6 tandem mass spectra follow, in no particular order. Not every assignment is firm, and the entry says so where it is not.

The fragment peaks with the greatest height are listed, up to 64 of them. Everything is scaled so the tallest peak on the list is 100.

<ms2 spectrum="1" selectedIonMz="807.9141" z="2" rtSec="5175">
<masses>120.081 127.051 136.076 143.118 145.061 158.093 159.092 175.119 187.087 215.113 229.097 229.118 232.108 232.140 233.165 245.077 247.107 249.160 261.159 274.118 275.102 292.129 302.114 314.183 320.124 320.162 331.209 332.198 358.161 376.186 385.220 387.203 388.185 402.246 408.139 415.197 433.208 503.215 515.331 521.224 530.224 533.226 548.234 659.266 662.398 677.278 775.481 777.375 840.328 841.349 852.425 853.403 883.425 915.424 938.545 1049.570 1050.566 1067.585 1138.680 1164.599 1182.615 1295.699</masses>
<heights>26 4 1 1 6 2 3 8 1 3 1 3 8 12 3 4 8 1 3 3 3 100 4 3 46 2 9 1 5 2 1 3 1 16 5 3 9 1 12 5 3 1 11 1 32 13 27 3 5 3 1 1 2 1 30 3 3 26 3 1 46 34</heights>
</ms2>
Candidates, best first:
1. (+57.02)-DFLDEYIFLAVGR 55%
2. D(+57.02)FLDEYIFLAVGR 15%
Annotation for the leading candidate:
120.08 F immonium
136.08 Y immonium
145.06 a1+
158.09 y1-NH3+
175.12 y1+
215.11 y2-NH3+
229.12 internal-LD
232.14 y2+
233.17 internal-FL-CO
245.08 internal-DE
261.16 internal-FL
292.13 a2+
302.11 b2-H2O+
314.18 y3-NH3+
320.12 b2+
331.21 y3+
332.20 internal-FLA
358.16 internal-LDE
376.19 internal-FLD
385.22 y4-NH3+
402.25 y4+
408.14 internal-DEY
415.20 b3-H2O+
433.21 b3+
515.33 y5+
521.22 internal-LDEY
530.22 b4-H2O+
548.23 b4+
659.27 b5-H2O+
662.40 y6+
677.28 b5+
775.48 y7+
938.55 y8+
1049.57 y9-H2O+
1050.57 y9-NH3+
1067.59 y9+
1164.60 y10-H2O+
1182.62 y10+
1295.70 y11+

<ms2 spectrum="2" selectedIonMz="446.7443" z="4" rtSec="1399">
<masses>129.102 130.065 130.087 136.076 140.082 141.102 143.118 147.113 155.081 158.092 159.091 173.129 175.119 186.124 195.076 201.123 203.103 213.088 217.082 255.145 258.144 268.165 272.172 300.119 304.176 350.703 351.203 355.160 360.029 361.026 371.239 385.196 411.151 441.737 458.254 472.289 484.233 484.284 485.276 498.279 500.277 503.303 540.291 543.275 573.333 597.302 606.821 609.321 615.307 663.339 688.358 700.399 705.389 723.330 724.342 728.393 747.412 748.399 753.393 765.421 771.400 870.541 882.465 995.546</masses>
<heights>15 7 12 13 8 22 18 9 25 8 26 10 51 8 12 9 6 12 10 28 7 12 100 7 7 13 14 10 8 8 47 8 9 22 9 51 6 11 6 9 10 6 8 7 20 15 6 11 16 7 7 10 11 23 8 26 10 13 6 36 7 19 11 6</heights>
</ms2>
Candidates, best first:
1. KGEK(+57.02)DIPGLTDTTVPR 25%
2. (+57.02)-KGEKDIPGLTDTTVPR 20%
3. KGE(+57.02)KDIPGLTDTTVPR 20%
4. KGEKD(+57.02)IPGLTDTTVPR 5%
Annotation for the leading candidate:
155.08 internal-PG
158.09 y1-NH3+
173.13 internal-TV-CO
175.12 y1+
186.12 b2+
201.12 internal-TV
203.10 internal-TT
217.08 internal-TD
255.15 y2-NH3+
268.17 internal-IPG
272.17 y2+
371.24 y3+
441.74 b8++
472.29 y4+
498.28 b9++
500.28 b4+
540.29 b10-NH3++
543.28 internal-EK(+57.02)DI
573.33 y5+
597.30 b5-H2O+
615.31 b5+
688.36 y6+
700.40 a6+
728.39 b6+
771.40 y7-H2O+
882.47 b8+
995.55 b9+

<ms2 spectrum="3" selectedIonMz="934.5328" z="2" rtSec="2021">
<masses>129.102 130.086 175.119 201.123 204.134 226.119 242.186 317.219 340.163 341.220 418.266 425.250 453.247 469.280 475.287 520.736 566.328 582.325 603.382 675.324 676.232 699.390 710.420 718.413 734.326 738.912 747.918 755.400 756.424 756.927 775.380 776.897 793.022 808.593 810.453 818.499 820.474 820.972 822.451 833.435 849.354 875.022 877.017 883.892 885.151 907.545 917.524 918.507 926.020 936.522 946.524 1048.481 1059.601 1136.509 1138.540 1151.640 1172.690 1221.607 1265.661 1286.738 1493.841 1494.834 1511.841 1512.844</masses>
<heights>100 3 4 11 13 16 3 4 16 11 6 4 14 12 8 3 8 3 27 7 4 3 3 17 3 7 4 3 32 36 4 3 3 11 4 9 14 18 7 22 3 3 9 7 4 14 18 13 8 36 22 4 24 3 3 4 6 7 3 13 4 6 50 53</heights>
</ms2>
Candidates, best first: no confident match

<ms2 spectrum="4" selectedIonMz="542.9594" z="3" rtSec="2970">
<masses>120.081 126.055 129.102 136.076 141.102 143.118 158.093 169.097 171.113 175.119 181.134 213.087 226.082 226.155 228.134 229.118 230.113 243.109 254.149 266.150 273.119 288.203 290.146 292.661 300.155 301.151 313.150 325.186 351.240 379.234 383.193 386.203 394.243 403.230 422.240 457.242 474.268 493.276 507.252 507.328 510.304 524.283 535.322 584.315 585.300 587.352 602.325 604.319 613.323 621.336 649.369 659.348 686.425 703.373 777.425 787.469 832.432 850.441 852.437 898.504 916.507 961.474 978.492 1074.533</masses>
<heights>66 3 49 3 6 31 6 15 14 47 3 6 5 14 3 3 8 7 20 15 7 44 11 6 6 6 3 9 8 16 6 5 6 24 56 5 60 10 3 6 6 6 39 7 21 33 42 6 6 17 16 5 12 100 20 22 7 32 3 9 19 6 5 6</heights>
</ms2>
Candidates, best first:
1. (+57.02)-VPPAINQFTQALDR 75%
Annotation:
120.08 F immonium
129.10 a1+
141.10 internal-PA-CO
158.09 y1-NH3+
169.10 internal-PA
175.12 y1+
226.16 a2+
228.13 internal-IN
229.12 internal-LD
230.11 internal-TQ
243.11 internal-NQ
254.15 b2+
266.15 internal-PPA
273.12 y2-NH3+
290.15 y2+
292.66 y5-H2O++
300.16 internal-ALD
301.15 internal-TQA
379.23 internal-PPAI
386.20 y3-NH3+
394.24 a4+
403.23 y3+
422.24 b4+
457.24 y4-NH3+
474.27 y4+
493.28 internal-PPAIN
507.33 a5+
524.28 internal-PAINQ
535.32 b5+
584.32 y5-H2O+
585.30 y5-NH3+
602.33 y5+
621.34 internal-PPAINQ
649.37 b6+
703.37 y6+
777.43 b7+
832.43 y7-H2O+
850.44 y7+
961.47 y8-NH3+
978.49 y8+
1074.53 y9-H2O+

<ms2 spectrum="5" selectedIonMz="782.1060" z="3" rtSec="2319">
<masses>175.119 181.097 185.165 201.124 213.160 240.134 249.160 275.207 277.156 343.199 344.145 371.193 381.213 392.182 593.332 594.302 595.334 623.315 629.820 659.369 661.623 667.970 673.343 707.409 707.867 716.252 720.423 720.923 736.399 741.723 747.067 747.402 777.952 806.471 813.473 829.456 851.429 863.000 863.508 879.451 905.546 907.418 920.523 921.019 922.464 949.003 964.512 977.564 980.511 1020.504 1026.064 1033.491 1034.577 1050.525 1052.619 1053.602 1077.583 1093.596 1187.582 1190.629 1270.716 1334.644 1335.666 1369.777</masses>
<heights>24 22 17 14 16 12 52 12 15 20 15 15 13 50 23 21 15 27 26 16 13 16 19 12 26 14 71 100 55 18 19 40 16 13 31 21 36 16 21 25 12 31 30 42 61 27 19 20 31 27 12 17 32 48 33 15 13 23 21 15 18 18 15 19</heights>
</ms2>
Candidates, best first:
1. LYDIDVAK(+57.02)VNTLIRPDGEKK 90%
Annotation:
249.16 a2+
275.21 y2+
277.16 b2+
344.15 internal-DID
392.18 b3+
673.34 y6+
777.95 y13++
813.47 y14++
829.46 y7+
863.00 y15++
863.51 y15++ isotope
920.52 y16++
921.02 y16++ isotope
1026.06 y18-NH3++
1034.58 y18++
1270.72 y11+
1369.78 y12+

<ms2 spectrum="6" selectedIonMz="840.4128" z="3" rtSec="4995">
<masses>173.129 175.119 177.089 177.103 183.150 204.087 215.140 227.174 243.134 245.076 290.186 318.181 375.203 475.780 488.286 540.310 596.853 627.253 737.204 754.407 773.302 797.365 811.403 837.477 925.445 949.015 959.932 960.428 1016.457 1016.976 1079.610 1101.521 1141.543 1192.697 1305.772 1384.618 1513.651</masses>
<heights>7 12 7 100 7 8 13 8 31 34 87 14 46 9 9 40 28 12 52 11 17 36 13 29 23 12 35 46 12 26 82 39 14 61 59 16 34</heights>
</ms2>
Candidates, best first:
1. (+57.02)-FLGLLYELEENTDKAVEC(+57.02)YR 65%
Annotation:
175.12 y1+
177.10 a1+
215.14 internal-EL-CO
227.17 internal-LL
243.13 internal-EL
290.19 a2+
318.18 b2+
375.20 b3+
488.29 b4+
627.25 y4+
797.37 y6+
925.45 y7+
959.93 y15++
960.43 y15++ isotope
1016.46 y16++
1101.52 y18++
1141.54 y9+
1384.62 y11+
1513.65 y12+

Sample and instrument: The sample is from Homo sapiens. Enzyme: trypsin. The instrument was Q Exactive HF, and the fragmentation method was HCD.